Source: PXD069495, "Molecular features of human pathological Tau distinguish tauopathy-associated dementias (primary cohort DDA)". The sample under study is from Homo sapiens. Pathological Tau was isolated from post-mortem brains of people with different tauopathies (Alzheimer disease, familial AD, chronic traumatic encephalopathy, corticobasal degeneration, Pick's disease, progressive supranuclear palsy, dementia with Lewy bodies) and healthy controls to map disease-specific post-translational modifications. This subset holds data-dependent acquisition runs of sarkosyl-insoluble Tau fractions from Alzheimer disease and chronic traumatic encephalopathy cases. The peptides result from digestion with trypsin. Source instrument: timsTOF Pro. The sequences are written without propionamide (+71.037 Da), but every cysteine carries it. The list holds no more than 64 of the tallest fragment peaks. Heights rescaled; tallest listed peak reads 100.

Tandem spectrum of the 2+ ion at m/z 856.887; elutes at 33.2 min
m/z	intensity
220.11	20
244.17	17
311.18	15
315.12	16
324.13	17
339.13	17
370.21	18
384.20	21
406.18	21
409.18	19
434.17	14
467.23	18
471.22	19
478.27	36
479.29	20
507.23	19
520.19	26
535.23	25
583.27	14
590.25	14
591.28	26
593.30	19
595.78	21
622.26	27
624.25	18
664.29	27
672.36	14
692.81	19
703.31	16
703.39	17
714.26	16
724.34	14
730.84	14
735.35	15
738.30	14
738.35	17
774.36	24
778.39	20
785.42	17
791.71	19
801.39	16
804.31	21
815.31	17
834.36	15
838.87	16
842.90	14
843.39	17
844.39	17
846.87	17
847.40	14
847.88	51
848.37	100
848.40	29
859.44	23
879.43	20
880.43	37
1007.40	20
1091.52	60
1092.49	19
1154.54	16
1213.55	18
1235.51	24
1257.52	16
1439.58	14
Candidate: [Formyl]-HTGPNSPDTANDGFVR
Chance of being right: 70%
Alternative assignments: HT[Formyl]GPNSPDTANDGFVR [10%]; HTGPNS[Formyl]PDTANDGFVR [5%]
Observed mass: 1711.759 Da
Annotation under the best match: 478.27 -> y4 | 593.30 -> y5 | 778.39 -> y7 | 879.43 -> y8 | 1091.52 -> y10 | 774.36 -> y15²⁺ | 324.13 -> b3 | 535.23 -> b5 | 622.26 -> b6 | 1235.51 -> b12 | 1439.58 -> b14 | 507.23 -> a5 | 847.88 -> precursor-H2O²⁺ | 848.37 -> precursor-NH3²⁺